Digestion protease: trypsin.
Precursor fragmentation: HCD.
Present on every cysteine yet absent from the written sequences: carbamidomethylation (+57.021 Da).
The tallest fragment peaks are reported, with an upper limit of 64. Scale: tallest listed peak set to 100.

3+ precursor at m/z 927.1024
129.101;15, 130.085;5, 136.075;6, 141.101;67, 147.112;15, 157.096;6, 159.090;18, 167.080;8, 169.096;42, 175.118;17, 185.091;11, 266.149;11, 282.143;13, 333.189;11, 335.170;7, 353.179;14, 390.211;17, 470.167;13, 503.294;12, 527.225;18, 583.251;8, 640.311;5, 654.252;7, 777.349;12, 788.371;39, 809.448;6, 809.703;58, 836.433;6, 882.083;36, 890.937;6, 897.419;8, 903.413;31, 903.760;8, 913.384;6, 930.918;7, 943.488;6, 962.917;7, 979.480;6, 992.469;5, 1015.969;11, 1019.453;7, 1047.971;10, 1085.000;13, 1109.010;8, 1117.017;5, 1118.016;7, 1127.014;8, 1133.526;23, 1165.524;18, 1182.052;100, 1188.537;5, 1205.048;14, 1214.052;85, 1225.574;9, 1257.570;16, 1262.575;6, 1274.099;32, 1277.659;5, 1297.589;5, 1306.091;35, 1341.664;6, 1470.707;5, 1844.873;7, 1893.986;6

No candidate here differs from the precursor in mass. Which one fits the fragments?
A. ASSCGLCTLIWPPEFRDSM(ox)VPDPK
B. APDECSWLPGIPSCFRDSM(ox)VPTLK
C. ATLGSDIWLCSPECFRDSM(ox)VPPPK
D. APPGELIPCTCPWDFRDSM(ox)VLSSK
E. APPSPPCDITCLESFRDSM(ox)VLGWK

APPSPPCDITCLESFRDSM(ox)VLGWK, labeled E. How many b and y ions does each candidate match? 1 for A, 3 for B, 3 for C, 5 for D and 17 for E.

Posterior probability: 99%
Identified fragments: y1-H2O+ (129.101), y1-NH3+ (130.085), a2+ (141.101), y1+ (147.112), int(PS-CO) (157.096), imm. W (159.090), int(PS-H2O) (167.080), b2+ (169.096), int(PS) (185.091), b3+ (266.149), int(PPS) (282.143), y2+ (333.189), b4-H2O+ (335.170), b4+ (353.179), y3+ (390.211), int(PPCD) (470.167), y4+ (503.294), int(PPCDI) (583.251), int(PSPPCD) (654.252), y7+ (836.433), y23+++ (903.413), y16++ (979.480), y18-CH4SO++ (1085.000), y18++ (1117.017), y19-CH4SO++ (1133.526), y19++ (1165.524), y20-CH4SO++ (1182.052), y20-H2O++ (1205.048), y20++ (1214.052), y21-CH4SO++ (1225.574), y21++ (1257.570), y22-CH4SO++ (1274.099), y11-CH4SO+ (1277.659), y22-NH3++ (1297.589), y22++ (1306.091), y11+ (1341.664), y12+ (1470.707), y15+ (1844.873)